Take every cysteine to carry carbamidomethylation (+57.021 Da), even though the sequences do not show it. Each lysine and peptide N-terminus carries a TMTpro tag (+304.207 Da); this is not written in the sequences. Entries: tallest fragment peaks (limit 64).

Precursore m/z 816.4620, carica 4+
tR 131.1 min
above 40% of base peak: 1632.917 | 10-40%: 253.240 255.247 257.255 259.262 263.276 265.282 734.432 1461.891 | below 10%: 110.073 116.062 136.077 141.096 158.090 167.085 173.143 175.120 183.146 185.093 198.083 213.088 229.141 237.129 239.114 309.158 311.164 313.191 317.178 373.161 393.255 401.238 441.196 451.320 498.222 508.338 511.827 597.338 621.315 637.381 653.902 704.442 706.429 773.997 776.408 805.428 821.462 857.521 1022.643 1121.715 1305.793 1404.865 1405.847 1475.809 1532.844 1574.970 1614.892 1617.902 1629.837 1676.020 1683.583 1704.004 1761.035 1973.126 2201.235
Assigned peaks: y4 at 734.432, b9 at 1461.891, b11 at 1704.004, y5 at 821.462, b5 at 1121.715, b14 at 1973.126, b10 at 1574.970, b12 at 1761.035, y3 at 637.381, b8 at 1404.865, b7 at 1305.793, b16 at 2201.235, b4(2+) at 511.827, y2 at 508.338, b4 at 1022.643, a11 at 1676.020, y1 at 451.320
Peptide: IKGDVPSVGLEGPDIDLQSPEGK, 0.99
Molecular formula: C126[13C]21H243N29[15N]6O46; Calculated monoisotopic mass: 3261.8278 Da; Error: -2.7 ppm; Matched intensity: 18%; Cleavages seen: 15 of 22; Stretches of unproven order: I1-D4, P6-S7, P13-D14, I15-D16, L17-Q18

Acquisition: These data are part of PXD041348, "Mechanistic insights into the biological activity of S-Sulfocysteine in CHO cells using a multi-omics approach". The sample is from Cricetulus griseus. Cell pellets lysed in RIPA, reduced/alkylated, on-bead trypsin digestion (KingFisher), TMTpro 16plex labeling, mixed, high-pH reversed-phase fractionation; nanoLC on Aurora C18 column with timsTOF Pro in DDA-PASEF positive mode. The sample: run type: fraction series; strain: CHO-K1 GS; material: cells; extract: tryptic peptides, high pH reversed-phase fraction; fraction: fraction 3. The peptides result from digestion with trypsin. Analysis was carried out on timsTOF Pro.